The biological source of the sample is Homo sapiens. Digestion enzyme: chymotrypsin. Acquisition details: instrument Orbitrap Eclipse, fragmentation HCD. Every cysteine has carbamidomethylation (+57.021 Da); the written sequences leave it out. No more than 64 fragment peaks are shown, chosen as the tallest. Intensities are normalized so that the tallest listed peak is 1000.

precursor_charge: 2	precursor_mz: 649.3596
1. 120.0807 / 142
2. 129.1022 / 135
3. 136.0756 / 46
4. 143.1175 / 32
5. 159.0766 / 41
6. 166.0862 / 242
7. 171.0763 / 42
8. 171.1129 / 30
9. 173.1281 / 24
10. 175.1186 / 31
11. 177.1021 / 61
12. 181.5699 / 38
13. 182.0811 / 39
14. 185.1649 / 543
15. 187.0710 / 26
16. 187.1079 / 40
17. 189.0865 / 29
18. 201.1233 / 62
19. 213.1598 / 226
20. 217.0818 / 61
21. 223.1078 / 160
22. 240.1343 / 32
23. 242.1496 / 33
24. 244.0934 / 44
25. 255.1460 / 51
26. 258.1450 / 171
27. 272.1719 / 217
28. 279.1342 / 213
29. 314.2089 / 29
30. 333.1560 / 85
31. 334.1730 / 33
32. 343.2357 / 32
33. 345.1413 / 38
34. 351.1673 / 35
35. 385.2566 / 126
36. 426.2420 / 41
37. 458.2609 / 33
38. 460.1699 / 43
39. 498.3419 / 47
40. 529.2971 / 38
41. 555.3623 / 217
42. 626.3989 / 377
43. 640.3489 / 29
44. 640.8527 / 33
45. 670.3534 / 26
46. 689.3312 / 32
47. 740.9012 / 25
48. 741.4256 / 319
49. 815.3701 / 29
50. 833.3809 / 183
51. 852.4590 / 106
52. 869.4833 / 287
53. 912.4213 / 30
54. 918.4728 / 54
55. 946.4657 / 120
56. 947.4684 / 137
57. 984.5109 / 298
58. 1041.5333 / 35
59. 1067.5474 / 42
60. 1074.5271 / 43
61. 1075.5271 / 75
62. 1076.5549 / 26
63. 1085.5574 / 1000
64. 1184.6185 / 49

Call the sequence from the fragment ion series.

For the precursor at m/z 649.3596 in charge state 2+, the neutral mass is 1296.705 Da.

The y ions, taken from the C-terminus, build up from water plus a proton (19.018):
y1 175.1186: +156.1008 = R
y2 272.1719: +97.0533 = P
y3 385.2566: +113.0847 = L/I
y4 498.3419: +113.0853 = L/I
y5 555.3623: +57.0204 = G
y6 626.3989: +71.0366 = A
y7 741.4256: +115.0267 = D
y8 869.4833: +128.0577 = Q
y9 984.5109: +115.0276 = D
y10 1085.5574: +101.0465 = T
y11 1184.6185: +99.0611 = V
The gap from the last y ion to the whole peptide (MH+) is 113.09, which corresponds to L/I

The b-ion series, read from the N-terminus, with a start of 1.007 (one proton):
b2 213.1598: +212.1525 = a gap that fits L/I + V (order open)
b3 314.2089: +101.0491 = T

The peptide that matches is LVTDQDAGLLPR, with a calculated mass of 1296.704 Da. The steps do not tell L from I, so the letters chosen there are not shown by the ladders.

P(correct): 99%
Peak labels:
143.1175	internal GL-CO
159.0766	internal DA-CO
171.1129	internal GL
173.1281	internal VT-CO
175.1186	y1
185.1649	a2
187.0710	internal DA
189.0865	internal TD-CO
201.1233	internal VT
213.1598	b2
217.0818	internal TD
242.1496	internal AGL
244.0934	internal DQ
255.1460	y2-NH3
272.1719	y2
314.2089	b3
345.1413	internal TDQ
385.2566	y3
426.2420	y8-H2O++
460.1699	internal TDQD
498.3419	y4
555.3623	y5
626.3989	y6
640.3489	prec-H2O++
640.8527	prec-NH3++
741.4256	y7
852.4590	y8-NH3
869.4833	y8
984.5109	y9
1067.5474	y10-H2O
1085.5574	y10
1184.6185	y11